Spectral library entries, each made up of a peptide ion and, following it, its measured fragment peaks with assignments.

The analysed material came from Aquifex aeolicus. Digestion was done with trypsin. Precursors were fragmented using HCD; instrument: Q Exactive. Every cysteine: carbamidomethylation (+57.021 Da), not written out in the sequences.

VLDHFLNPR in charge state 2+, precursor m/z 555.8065
154.050 23
155.082 18
171.076 21
171.149 16
173.091 23
175.119 36 y1
185.164 77 a2
189.660 21
213.160 23 b2
225.098 18 int(DH-CO)
227.102 21
235.078 19
240.137 21
249.160 25
253.093 24 int(DH)
255.145 17 y2-NH3
260.196 24
272.174 19 y2
288.203 33
364.205 16
386.219 20 y3
392.216 100 y6 2+
449.732 45 y7 2+
479.233 16
499.299 62 y4
506.275 35 y8 2+
506.766 18
517.325 17
534.920 31
545.319 15
646.366 92 y5
666.810 48
671.763 17
716.342 79
721.335 31
783.424 60 y6
898.453 94 y7
908.495 23
Probability: 0.99

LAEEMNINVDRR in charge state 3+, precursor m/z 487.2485
155.081 16
157.134 35 a2
158.093 7 y1-NH3
159.076 7
159.113 10
161.092 22
173.128 10
175.119 39 y1
183.113 9
185.129 26 b2
185.165 5
187.071 11
187.144 12
189.087 22
197.129 6
199.180 18
200.138 9
201.123 20
213.088 6
227.175 6
228.134 9
231.115 7
233.131 8
233.164 8
243.133 7
244.165 9
246.180 9
249.124 7
272.171 41
274.104 22
283.144 9
284.160 16
302.170 7
331.219 30 y2
333.207 6
410.855 7
443.746 8 y7 2+
447.255 14
456.783 6
470.301 9
480.221 13
509.266 19 y8 2+
519.378 7
551.256 28
560.341 36
573.787 30 y9 2+
613.326 8
614.798 9
615.787 7
620.294 7
629.307 17 y10-H2O 2+
638.309 78 y10 2+
642.326 7 y5-NH3
653.831 7
656.311 9
664.823 8 y11-H2O 2+
673.430 38
673.827 100 y11 2+
698.323 26
700.319 15
726.416 13
745.421 9
759.405 15
786.506 35
825.482 11
860.426 8
873.542 9
Probability: 0.99